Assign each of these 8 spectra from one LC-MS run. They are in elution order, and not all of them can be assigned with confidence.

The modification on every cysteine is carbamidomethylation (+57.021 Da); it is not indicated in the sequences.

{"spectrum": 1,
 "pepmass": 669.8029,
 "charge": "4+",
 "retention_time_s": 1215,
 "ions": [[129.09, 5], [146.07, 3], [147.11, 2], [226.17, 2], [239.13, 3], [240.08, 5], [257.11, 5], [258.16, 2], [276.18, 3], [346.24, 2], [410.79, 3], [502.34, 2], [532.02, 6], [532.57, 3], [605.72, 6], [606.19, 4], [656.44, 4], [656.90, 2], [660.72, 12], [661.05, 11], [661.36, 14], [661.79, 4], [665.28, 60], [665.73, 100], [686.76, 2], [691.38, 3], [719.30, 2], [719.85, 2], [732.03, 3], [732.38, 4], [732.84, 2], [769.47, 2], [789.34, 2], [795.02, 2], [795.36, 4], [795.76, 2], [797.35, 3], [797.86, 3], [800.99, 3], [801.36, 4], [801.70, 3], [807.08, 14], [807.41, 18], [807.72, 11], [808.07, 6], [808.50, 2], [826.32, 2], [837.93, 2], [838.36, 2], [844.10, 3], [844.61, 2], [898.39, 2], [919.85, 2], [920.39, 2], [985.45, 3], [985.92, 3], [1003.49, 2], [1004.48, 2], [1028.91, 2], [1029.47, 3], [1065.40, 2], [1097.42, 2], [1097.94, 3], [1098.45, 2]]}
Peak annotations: 276.18 [y2+ +EK], 691.38 [y6+], 410.79 [y7++ +E], 719.30 [y12++], 797.35 [y14++ +GV], 898.39 [y16++ +SN(+0.98)], 985.45 [y18++ +SS], 1028.91 [y19++ +S], 807.41 [y22+++ +PQH], 257.11 [b2+ +QQ], 239.13 [b2-H2O+], 240.08 [b2-NH3+], 665.28 [prec-H2O++++]
Match: QQPQHSSSSN(+0.98)GVKMENDESAKEEK as its M+1 isotope, favoured / QQPQHSSSSNGVKMEN(+0.98)DESAKEEK as its M+1 isotope, outside chance
Species: Homo sapiens

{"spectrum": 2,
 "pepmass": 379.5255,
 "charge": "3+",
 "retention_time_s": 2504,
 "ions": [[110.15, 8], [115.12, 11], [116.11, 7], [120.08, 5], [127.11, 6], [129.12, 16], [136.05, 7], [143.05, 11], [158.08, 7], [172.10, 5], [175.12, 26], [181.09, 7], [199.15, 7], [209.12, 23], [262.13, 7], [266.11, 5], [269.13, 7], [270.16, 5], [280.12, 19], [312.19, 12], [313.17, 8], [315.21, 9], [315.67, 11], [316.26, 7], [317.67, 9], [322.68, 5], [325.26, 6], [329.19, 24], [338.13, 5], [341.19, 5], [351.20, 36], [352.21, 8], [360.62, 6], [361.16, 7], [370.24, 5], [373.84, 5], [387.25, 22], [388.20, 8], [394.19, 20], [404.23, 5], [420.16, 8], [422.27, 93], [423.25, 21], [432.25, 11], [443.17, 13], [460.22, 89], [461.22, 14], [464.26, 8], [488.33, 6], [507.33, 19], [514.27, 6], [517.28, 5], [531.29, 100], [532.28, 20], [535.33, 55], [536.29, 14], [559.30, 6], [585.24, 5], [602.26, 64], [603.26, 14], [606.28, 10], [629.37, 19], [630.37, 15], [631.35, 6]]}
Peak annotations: 175.12 [y1+ +R], 329.19 [y3+ +N(-17.03)G], 460.22 [y4+ +M], 531.29 [y5+ +A], 602.26 [y6+ +A], 209.12 [b2+ +HA], 280.12 [b3+ +A], 351.20 [b4+ +A], 422.27 [b5+ +A], 535.33 [b6+ +L], 606.28 [b7+ +A], 158.08 [y1-NH3+], 312.19 [y3-NH3+], 443.17 [y4-NH3+], 514.27 [y5-NH3+], 262.13 [b3-H2O+], 404.23 [b5-H2O+], 517.28 [b6-H2O+], 181.09 [a2+], 394.19 [a5+ or y8++], 352.21 [b4+ isotope], 423.25 [b5+ isotope], 461.22 [y4+ isotope], 532.28 [y5+ isotope], 536.29 [b6+ isotope], 603.26 [y6+ isotope]
Match: HAAAALAAMN(-17.03)GR, favoured

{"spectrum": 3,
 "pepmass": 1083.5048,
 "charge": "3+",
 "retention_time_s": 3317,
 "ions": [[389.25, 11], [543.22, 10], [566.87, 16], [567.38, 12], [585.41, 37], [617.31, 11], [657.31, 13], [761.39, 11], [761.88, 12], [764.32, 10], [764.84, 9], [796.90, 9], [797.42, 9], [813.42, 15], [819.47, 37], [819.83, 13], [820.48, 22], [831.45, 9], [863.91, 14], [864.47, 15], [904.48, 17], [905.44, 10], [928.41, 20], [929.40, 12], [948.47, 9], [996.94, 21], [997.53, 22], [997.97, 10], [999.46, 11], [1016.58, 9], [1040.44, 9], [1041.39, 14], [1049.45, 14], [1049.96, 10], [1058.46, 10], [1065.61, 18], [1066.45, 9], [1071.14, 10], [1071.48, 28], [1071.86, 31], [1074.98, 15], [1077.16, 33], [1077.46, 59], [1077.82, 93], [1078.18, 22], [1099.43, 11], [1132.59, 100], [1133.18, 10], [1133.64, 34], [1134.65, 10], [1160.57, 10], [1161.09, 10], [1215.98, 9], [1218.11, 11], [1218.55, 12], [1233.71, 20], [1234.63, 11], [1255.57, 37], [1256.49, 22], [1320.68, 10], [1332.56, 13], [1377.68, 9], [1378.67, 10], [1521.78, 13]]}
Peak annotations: 389.25 [y3+ +LEK], 585.41 [y5+ +PV], 819.47 [y7+ +PH], 1132.59 [y10+ +PSE], 566.87 [y10++], 1233.71 [y11+ +T], 617.31 [y11++], 1320.68 [y12+ +S], 1377.68 [y13+ +G], 1521.78 [y15+ +GS], 761.39 [y15++], 796.90 [y16++ +A], 904.48 [y18++ +SQ], 996.94 [y20++ +GQ], 1074.98 [y22++ +GV], 1160.57 [y24++ +GN], 1218.55 [y25++ +D], 543.22 [b6+], 657.31 [b7+ +N], 813.42 [b9+ +GV], 928.41 [b10+ +D], 1099.43 [b12+ +GN], 1255.57 [b14+ +GV], 764.32 [b17++ +GQS], 863.91 [b19++ +QA], 1058.46 [b24++], 1332.56 [b29++], 567.38 [y5-H2O+], 1049.45 [b24-H2O++], 1071.48 [a12+], 1077.46 [prec-H2O+++], 929.40 [b10+ isotope], 1234.63 [y11+ isotope], 1256.49 [b14+ isotope], 1378.67 [y13+ isotope]
Match: GSGFGHNGVDGNGVGQSQAGSGSTPSEPHPVLEK as its M+1 isotope, favoured / GSGFGHNGVDGN(+0.98)GVGQSQAGSGSTPSEPHPVLEK, outside chance
Species: Homo sapiens

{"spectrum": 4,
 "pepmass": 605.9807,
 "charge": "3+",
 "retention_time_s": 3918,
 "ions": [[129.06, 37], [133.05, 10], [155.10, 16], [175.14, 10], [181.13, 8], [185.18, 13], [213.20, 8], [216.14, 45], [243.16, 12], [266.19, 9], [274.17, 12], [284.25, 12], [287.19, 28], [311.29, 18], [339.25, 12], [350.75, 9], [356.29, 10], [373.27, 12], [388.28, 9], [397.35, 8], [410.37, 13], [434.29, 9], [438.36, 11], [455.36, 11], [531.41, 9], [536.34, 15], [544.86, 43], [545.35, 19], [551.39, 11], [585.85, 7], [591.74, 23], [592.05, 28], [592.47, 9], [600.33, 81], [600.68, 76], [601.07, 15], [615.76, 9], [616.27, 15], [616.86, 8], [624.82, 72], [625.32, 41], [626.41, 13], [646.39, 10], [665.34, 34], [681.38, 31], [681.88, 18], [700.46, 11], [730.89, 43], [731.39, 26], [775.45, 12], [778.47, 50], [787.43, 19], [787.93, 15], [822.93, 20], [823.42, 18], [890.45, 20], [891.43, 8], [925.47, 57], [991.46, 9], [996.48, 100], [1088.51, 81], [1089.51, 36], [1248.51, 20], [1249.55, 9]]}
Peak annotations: 175.14 [y1+ +R], 531.41 [y4+ +LKD], 266.19 [y4++], 646.39 [y5+ +D], 775.45 [y6+ +E], 388.28 [y6++], 890.45 [y7+ +D], 991.46 [y8+ +T], 1088.51 [y9+ +P], 544.86 [y9++], 1248.51 [y10+ +C], 624.82 [y10++], 681.38 [y11++ +I], 730.89 [y12++ +V], 787.43 [y13++ +I], 822.93 [y14++ +A], 243.16 [b2+ +K(+43.01)A], 356.29 [b3+ +I], 455.36 [b4+ +V], 585.85 [b10++], 339.25 [b3-NH3+], 438.36 [b4-NH3+], 551.39 [b5-NH3+], 600.33 [prec-H2O+++], 891.43 [y7+ isotope], 1089.51 [y9+ isotope], 1249.55 [y10+ isotope]
Match: K(+43.01)AIVICPTDEDLKDR, uncertain / (+43.01)-KAIVICPTDEDLKDR, uncertain
The fragments leave the site open.
Species: Homo sapiens

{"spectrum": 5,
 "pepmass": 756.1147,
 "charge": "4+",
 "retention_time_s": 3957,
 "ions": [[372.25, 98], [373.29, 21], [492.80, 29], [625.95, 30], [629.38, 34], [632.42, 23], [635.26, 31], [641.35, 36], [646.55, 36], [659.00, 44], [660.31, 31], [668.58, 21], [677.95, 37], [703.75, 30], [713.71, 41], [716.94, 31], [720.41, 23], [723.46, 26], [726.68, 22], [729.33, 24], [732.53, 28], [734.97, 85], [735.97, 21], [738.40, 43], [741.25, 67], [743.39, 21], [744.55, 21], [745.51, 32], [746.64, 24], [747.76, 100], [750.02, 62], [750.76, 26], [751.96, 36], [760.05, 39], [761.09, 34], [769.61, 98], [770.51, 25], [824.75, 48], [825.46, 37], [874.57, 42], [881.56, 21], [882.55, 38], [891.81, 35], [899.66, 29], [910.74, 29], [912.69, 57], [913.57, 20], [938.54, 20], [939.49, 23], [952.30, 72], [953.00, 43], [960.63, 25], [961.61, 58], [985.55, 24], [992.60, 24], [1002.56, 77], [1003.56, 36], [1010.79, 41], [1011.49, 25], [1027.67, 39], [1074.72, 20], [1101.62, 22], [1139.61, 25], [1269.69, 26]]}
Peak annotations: 372.25 [y4+], 632.42 [y6+ +M(+15.99)I], 745.51 [y7+ +I], 874.57 [y8+ +E], 1002.56 [y9+ +Q], 1101.62 [y10+ +V], 646.55 [b13++], 703.75 [b14++ +N(+0.98)], 732.53 [b15++ +G], 824.75 [b17++ +GQ], 1010.79 [b21++], 1074.72 [b22++ +Q], 716.94 [b22+++], 985.55 [y9-NH3+], 723.46 [b15-H2O++ or y21+++], 373.29 [y4+ isotope], 1003.56 [y9+ isotope]
Match: GRGGPPGQFHDNAN(+0.98)GGQNGTVQEIM(+15.99)IPAGK, uncertain / GRGGPPGQFHDN(+0.98)ANGGQNGTVQEIM(+15.99)IPAGK, outside chance / GRGGPPGQ(+0.98)FHDNANGGQNGTVQEIM(+15.99)IPAGK, outside chance / GRGGPPGQFHDNANGGQN(+0.98)GTVQEIM(+15.99)IPAGK, outside chance
The fragments leave the site open.

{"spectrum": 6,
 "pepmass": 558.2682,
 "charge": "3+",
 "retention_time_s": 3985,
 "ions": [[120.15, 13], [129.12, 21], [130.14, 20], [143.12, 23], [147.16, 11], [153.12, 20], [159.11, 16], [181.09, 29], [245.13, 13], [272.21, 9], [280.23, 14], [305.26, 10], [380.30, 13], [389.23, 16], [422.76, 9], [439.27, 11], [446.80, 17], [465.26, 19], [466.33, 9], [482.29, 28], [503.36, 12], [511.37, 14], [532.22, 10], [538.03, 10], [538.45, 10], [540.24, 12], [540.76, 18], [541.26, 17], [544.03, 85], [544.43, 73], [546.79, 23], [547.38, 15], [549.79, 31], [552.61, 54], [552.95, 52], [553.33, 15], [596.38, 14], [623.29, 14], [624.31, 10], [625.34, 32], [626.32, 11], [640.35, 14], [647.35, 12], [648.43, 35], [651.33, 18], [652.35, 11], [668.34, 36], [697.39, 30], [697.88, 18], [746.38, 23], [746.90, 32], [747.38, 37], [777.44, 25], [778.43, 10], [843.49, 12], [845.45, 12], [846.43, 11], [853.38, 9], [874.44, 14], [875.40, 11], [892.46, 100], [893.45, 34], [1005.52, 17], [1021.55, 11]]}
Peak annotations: 147.16 [y1+ +K], 305.26 [y3+ +GT], 547.38 [y5+ +NK], 648.43 [y6+ +T], 777.44 [y7+ +E], 389.23 [y7++], 892.46 [y8+ +D], 446.80 [y8++], 1005.52 [y9+ +L], 503.36 [y9++], 596.38 [y10++ +W], 697.39 [y12++ +SD], 746.90 [y13++ +V], 181.09 [b1+ +(+43.01)-H], 280.23 [b2+ +V], 482.29 [b4+ +SD], 668.34 [b5+ +W], 129.12 [y1-H2O+], 640.35 [a5+], 153.12 [a1+ or y3++], 552.61 [prec-H2O+++], 159.11 [immonium W], 778.43 [y7+ isotope], 893.45 [y8+ isotope]
Match: (+43.01)-HVSDWLDETNKGTK, probable
PTMs: carbamylation on the N-terminus
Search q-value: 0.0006
Species: Homo sapiens

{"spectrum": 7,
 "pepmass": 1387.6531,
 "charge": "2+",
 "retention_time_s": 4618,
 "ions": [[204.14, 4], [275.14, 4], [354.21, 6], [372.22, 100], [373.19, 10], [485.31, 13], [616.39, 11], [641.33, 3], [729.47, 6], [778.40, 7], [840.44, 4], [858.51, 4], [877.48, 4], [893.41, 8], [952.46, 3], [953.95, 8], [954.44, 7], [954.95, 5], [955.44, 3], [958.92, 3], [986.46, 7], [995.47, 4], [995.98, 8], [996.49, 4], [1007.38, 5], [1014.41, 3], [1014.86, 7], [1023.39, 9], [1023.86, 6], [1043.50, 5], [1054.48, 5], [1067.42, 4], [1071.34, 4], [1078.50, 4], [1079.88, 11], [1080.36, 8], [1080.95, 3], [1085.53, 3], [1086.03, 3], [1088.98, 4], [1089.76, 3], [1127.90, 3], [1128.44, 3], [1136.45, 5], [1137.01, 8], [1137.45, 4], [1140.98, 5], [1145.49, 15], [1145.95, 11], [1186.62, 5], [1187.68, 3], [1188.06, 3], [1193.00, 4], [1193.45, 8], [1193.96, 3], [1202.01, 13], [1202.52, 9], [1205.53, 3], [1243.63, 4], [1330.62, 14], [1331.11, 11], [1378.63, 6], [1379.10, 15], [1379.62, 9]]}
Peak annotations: 204.14 [y2+ +GK], 275.14 [y3+ +A], 372.22 [y4+ +P], 485.31 [y5+ +I], 616.39 [y6+ +M], 729.47 [y7+ +I], 858.51 [y8+ +E], 986.46 [y9+ +Q], 1085.53 [y10+ +V], 1186.62 [y11+ +T], 1243.63 [y12+ +G], 1330.62 [y26++], 641.33 [b7+], 778.40 [b8+ +H], 893.41 [b9+ +D], 1007.38 [b10+ +N], 1078.50 [b11+ +A], 1023.39 [b21++], 1079.88 [b22++ +I], 1145.49 [b23++ +M], 1202.01 [b24++ +I], 354.21 [y4-H2O+], 1378.63 [prec-H2O++], 1379.62 [prec-NH3++], 373.19 [y4+ isotope], 1187.68 [y11+ isotope]
Match: GGPPGQFHDNANGGQN(-17.03)GTVQEIMIPAGK, uncertain / GGPPGQFHDNAN(-17.03)GGQNGTVQEIMIPAGK, outside chance / GGPPGQFHDNANGGQ(-17.03)NGTVQEIMIPAGK, outside chance
The fragments leave the site open.

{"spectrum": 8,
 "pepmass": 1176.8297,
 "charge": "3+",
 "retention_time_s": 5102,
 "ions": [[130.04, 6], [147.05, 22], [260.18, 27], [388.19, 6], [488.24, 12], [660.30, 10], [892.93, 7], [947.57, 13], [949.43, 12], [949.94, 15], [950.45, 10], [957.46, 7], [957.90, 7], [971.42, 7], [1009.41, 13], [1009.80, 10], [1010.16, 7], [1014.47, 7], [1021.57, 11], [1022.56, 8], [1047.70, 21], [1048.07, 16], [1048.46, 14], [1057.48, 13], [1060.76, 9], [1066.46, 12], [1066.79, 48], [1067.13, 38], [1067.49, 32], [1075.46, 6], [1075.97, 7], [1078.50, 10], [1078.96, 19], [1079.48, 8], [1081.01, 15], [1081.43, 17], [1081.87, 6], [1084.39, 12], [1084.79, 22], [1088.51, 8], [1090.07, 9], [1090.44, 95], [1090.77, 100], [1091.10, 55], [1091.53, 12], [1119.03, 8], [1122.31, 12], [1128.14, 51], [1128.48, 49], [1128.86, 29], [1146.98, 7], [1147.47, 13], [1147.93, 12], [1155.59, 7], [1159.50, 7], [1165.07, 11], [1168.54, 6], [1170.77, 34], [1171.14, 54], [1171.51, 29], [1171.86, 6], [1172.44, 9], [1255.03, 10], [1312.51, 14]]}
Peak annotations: none
Match: unknown

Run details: The sample comes from Homo sapiens. Cleaved with trypsin. Which instrument and fragmentation? Orbitrap Fusion Lumos and HCD. Fragment m/z values are accurate only to about 0.5.